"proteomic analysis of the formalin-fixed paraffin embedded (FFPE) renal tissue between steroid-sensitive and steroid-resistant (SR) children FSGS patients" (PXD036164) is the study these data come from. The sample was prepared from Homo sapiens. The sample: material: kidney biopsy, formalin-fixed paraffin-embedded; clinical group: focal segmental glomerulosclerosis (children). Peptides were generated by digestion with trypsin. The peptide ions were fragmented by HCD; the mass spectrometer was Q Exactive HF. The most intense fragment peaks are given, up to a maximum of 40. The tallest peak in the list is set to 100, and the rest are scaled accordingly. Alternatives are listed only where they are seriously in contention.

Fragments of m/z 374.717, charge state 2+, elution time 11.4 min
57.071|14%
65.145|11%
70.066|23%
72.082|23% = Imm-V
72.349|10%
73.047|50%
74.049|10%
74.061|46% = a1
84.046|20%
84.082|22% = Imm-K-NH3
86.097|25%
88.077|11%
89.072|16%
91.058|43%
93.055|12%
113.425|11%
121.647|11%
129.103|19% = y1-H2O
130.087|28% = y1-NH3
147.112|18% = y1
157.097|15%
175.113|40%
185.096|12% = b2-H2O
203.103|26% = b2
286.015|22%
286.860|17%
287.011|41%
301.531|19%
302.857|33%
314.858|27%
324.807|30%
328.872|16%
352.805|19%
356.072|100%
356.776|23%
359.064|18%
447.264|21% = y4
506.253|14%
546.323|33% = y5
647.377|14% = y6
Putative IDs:
  TTVSNVK: probable, 95%
Mods: none
Chemical formula: C31H57N9O12
Monoisotopic mass: 747.4127 Da
Explained intensity: 27%
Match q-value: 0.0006
Protein: Glutathione peroxidase 3 (GPX3, P22352)
Protein's organism: Homo sapiens
Neutral mass: 747.419 Da